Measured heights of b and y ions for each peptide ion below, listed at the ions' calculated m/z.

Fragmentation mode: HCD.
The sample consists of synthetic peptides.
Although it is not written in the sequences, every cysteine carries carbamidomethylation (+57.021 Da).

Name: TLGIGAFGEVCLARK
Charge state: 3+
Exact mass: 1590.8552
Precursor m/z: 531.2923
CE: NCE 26
 ProductMz norm. int. annotation
    147.11          1         y1
    215.14         14         b2
    272.16          8         b3
    374.25          1         y3
    385.24          1         b4
    466.75          2       y8^2
    487.34          1         y4
    540.29          6       y9^2
    575.81          3      y10^2
    604.32         36      y11^2
    647.37          3         y5
    660.86          7      y12^2
    689.37        100      y13^2
    745.91          5      y14^2
    746.43          4         y6
    875.48          3         y7
    932.50          7         y8
   1079.57          4         y9
   1207.63          1        y11

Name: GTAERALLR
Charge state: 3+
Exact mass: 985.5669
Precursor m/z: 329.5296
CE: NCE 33
 ProductMz norm. int. annotation
    159.08          8         b2
    175.12         66         y1
    288.20         14         y2
    314.72         15       y5^2
    379.24         26       y6^2
    401.29         10         y3
    414.76        100       y7^2
    465.28          2       y8^2
    472.32         27         y4

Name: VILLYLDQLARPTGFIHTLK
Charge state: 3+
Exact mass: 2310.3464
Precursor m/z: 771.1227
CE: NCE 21
 ProductMz norm. int. annotation
    213.16         47         b2
    326.24         41         b3
    439.33         20         b4
    585.34         21      y10^2
    602.39         10         b5
    620.86         12      y11^2
    649.90         21      b11^2
    677.40          4      y12^2
    715.48          5         b6
    741.43          7      y13^2
    798.95         27      y14^2
    855.49         43      y15^2
    937.02        100      y16^2
    993.56         52      y17^2
   1013.58         15         y9
   1050.10         79      y18^2
   1071.64          3         b9

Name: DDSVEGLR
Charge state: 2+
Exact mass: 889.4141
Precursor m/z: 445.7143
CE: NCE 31
 ProductMz norm. int. annotation
    175.12         17         y1
    231.06         41         b2
    287.17          2       y5^2
    288.20          3         y2
    318.09         15         b3
    345.22         46         y3
    474.27        100         y4
    573.34         37         y5
    660.37         69         y6
    775.39          2         y7

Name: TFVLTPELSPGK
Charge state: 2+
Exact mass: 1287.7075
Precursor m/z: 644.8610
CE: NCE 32
 ProductMz norm. int. annotation
    147.11          2         y1
    204.13          5         y2
    249.12        100         b2
    301.19         40         y3
    348.19         37         b3
    364.20          7       y7^2
    388.22         19         y4
    414.73          3       y8^2
    461.28          4         b4
    501.30          8         y5
    562.32          3         b5
    630.35          3         y6
    727.40         71         y7
    828.45         38         y8
    941.53         38         y9
   1040.60         28        y10

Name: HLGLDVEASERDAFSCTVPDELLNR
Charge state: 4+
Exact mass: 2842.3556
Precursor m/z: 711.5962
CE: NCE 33
 ProductMz norm. int. annotation
    175.12         16         y1
    251.15         35         b2
    402.25          5         y3
    421.26          2         b4
    428.73         36       y7^2
    515.33          7         y4
    536.28          3         b5
    543.26          3      b15^3
    635.35          5         b6
    644.37         15         y5
    661.82          4      b12^2
    697.34         25      b13^2
    759.40         11         y6
    764.39         11         b7
    770.87         20      b14^2
    814.39         11      b15^2
    856.45        100         y7
    890.42          7      b24^3
    894.40          4      b16^2
    944.93          5      b17^2

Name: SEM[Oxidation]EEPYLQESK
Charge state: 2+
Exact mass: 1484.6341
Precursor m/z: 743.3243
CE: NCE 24
 ProductMz norm. int. annotation
    147.11          7         y1
    217.08         10         b2
    234.14         14         y2
    363.19         13         y3
    364.12         16         b3
    491.25         17         y4
    493.16         17         b4
    604.33         10         y5
    622.20         26         b5
    635.29         34      y10^2
    699.81          3      y11^2
    767.39          5         y6
    864.45        100         y7
    882.32          3         b7
    993.49         20         y8
   1122.53         18         y9
   1269.57          6        y10

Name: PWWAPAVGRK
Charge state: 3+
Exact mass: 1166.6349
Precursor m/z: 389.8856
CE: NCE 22
 ProductMz norm. int. annotation
    147.11          2         y1
    180.62          1       y3^2
    230.16         18       y4^2
    265.67          1       y5^2
    284.14         43         b2
    303.21          1         y2
    314.20        100       y6^2
    349.72         17       y7^2
    360.24         62         y3
    442.76         84       y8^2
    459.30         74         y4
    470.22         16         b3
    511.27          1       b9^2
    530.34         44         y5
    535.80         59       y9^2
    541.26         90         b4
    627.39         61         y6
    638.31          2         b5
    698.43         20         y7
    709.35         28         b6
    884.51          2         y8

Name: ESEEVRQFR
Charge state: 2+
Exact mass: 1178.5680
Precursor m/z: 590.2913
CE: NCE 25
 ProductMz norm. int. annotation
    175.12         23         y1
    217.08          5         b2
    322.19          6         y2
    346.12          2         b3
    353.21         64       y5^2
    417.73         32       y6^2
    450.25         14         y3
    475.17          3         b4
    482.25          5       y7^2
    525.77        100       y8^2
    730.34          6         b6
    858.40          4         b7
   1005.46         17         b8

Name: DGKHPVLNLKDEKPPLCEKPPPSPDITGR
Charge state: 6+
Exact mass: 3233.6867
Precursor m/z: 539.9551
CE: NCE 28
 ProductMz norm. int. annotation
    167.10          2       y3^2
    173.06          1         b2
    175.12          2         y1
    219.61          5       b4^2
    223.64          3       y4^2
    232.14         13         y2
    301.15          3         b3
    317.67          2       b6^2
    329.68        100       y6^2
    333.19         60         y3
    368.22          2      b10^3
    374.21          2       b7^2
    406.56          1      b11^3
    431.23          2       b8^2
    438.21         12         b4
    446.27         41         y4
    470.25          4       y9^2
    487.77          4       b9^2
    492.27          1      b13^3
    518.77          7      y10^2
    524.62          1      b14^3
    551.82          3      b10^2
    555.29          7      y15^3
    561.30         47         y5
    587.64          4      y16^3
    594.67          2      b16^3
    609.34          6      b11^2
    634.33          3         b6
    647.34          3      y12^2
    648.01          1      b17^3
    658.35         57         y6
    673.35          1      y18^3
    691.03          5      b18^3
    711.69          5      y19^3
    727.36          7      y13^2
    737.90          2      b13^2
    745.38         12         y7
    830.78          3      b22^3
    842.44          5         y8
    861.46          2         b8
    880.95          2      y16^2
    974.54          2         b9

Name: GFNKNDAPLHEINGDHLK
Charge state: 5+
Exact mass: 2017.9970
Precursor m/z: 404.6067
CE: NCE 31
 ProductMz norm. int. annotation
    147.11         81         y1
    199.13         24       y3^2
    205.10         34         b2
    256.64          4       y4^2
    260.20         44         y2
    285.16         19       y5^2
    338.66          7       b6^2
    342.18          6       y6^2
    354.85         20       y9^3
    397.26         63         y3
    424.89         41      y11^3
    446.23          7      b12^3
    512.28          7         y4
    531.77        100       y9^2
    561.28          8         b5
    569.30         70         y5
    588.31         19      y10^2
    636.84         34      y11^2
    676.30         39         b6
    683.35         90         y6
    796.43         47         y7
    925.47         45         y8
   1062.53         21         y9

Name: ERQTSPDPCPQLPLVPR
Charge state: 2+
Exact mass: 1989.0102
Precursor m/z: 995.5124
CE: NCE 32
 ProductMz norm. int. annotation
    175.12          2         y1
    272.17          7         y2
    286.15          2         b2
    414.21          1         b3
    581.38          5         y5
    602.29          3         b5
    648.79          2      b11^2
    694.46          2         y6
    814.37         90         b7
    919.57          5         y8
    930.99         10      y16^2
   1071.45          2         b9
   1176.66        100        y10
   1388.74          5        y12
   1409.65          2        b12
   1475.77          1        y13
   1619.78          1        b14
   1718.85          2        b15

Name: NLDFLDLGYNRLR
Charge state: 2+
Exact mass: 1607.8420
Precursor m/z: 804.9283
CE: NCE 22
 ProductMz norm. int. annotation
    175.12          8         y1
    228.13          4         b2
    288.20          3         y2
    446.26         74       y7^2
    490.23          3         b4
    503.78          4       y8^2
    603.31          3         b5
    633.85        100      y10^2
    691.36         15      y11^2
    718.34         42         b6
    891.52         55         y7